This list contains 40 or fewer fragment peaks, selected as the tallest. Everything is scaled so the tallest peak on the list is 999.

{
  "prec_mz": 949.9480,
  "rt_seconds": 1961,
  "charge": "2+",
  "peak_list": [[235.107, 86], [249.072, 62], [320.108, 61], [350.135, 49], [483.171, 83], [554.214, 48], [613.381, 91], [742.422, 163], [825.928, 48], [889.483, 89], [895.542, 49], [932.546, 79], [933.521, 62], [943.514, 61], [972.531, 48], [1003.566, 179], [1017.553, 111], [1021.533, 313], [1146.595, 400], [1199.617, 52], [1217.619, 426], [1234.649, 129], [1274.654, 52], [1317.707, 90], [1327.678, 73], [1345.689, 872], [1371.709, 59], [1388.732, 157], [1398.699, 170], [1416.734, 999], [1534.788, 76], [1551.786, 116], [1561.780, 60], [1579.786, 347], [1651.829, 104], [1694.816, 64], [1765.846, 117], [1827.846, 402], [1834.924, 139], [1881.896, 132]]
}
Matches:
- ASKRAVEFQEAQAYADD, 0.99
Molecular formula: C81H123N23O30
Theoretical neutral mass: 1897.8806 Da
Precursor mass error: +0.4 ppm
Intensity explained: 76%
Bond coverage: 12 of 16
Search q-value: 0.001
Protein: Ras-related protein Rab-5C (RAB5C, P51148)
Protein positions: 139-155
Species: Homo sapiens
Measured neutral mass: 1897.881 Da
Residues the ladder does not order: S2-V6
Fragment matches:
y_2+: 249.072
y_3+: 320.108
y_4+: 483.171
y_5+: 554.214
y_16+: 1827.846
b_6+: 613.381
b_7+: 742.422
b_8+: 889.483
b_9+: 1017.553
b_10+: 1146.595
b_11+: 1217.619
b_12+: 1345.689
b_13+: 1416.734
b_14+: 1579.786
b_15++: 825.928
b_16+: 1765.846
b_11-H2O+: 1199.617
b_12-H2O+: 1327.678
b_13-H2O+: 1398.699
b_14-H2O+: 1561.780
a_13+: 1388.732
a_14+: 1551.786
int. AY: 235.107
int. YAD: 350.135

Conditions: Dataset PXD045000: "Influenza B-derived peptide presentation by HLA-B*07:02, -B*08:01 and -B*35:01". Taxon: Homo sapiens. Sample conditions: strain: C1R.B*07:02; material: B-lymphoblastoid cells; genotype: transfected with HLA-B*07:02; treatment: uninfected; extract: HLA class I peptides immunopurified with W6/32 antibody; fraction: pool 3. Sample preparation did not include digestion with a protease. Data acquired on Q Exactive.